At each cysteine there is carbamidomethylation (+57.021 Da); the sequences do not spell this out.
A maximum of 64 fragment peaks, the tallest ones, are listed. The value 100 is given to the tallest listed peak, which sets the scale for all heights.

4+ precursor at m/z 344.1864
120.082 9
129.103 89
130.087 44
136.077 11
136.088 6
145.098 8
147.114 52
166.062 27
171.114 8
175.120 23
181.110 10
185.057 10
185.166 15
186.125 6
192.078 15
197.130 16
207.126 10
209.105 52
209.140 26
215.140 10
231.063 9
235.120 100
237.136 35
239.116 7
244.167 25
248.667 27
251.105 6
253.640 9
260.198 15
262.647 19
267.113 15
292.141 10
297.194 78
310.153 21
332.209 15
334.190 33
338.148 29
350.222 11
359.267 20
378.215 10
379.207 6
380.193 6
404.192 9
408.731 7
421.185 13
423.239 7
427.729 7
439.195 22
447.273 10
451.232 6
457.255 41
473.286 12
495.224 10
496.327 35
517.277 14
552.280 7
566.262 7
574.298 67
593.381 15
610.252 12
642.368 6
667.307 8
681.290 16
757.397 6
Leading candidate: DYKIPDGKPANR - highly likely
Modified residues: none | Molecular formula: C60H96N18O19 | Monoisotopic mass: 1372.7099 Da | Error: +4.8 ppm | Explained intensity: 8% | Cleavages seen: 5 of 11 | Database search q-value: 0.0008 | Precursor neutral mass: 1372.716 Da
Peak labels: 457.255 = y4; 175.120 = y1; 136.077 = Imm-Y; 427.729 = y8²⁺; 642.368 = y6; 251.105 = a2; 757.397 = y7; 379.207 = y7²⁺

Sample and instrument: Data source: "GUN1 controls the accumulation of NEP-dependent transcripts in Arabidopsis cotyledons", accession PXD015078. The specimen is from Arabidopsis thaliana. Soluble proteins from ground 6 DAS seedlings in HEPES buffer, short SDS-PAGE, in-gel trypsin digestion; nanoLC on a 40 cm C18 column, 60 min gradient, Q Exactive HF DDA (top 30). Conditions of this sample: strain: Col-0; genotype: wild type; material: seedlings (cotyledons); treatment: lincomycin; time: 6 days after sowing; extract: soluble protein fraction. Digestion enzyme: trypsin.